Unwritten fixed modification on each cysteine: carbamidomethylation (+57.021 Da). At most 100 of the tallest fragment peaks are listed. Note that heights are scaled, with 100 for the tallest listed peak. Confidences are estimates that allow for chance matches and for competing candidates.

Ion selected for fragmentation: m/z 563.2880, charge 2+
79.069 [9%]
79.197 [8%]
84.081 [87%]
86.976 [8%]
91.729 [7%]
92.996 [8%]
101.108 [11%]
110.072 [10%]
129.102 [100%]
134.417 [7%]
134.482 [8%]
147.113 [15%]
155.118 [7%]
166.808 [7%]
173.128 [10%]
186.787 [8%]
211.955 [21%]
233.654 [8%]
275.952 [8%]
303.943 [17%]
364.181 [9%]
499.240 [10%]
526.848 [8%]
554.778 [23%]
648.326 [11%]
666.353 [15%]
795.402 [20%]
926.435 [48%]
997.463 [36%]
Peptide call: KAMEAVAAQGK, carrying a sodium ion in place of a proton (+21.982 Da) at an undetermined site (0.40)
Ions assigned: 147.113 (y1), 795.402 (y8), 926.435 (y9), 997.463 (y10), 499.240 (y10(2+)), 129.102 (y1-H2O), 101.108 (a1), 554.778 (precursor-NH3(2+)), 84.081 (imm(K-NH3))

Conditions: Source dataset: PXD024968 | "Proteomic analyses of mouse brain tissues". This sample is of Mus musculus origin. Digestion of the proteins employed trypsin. The spectra come from Q Exactive HF, and fragmentation was by HCD.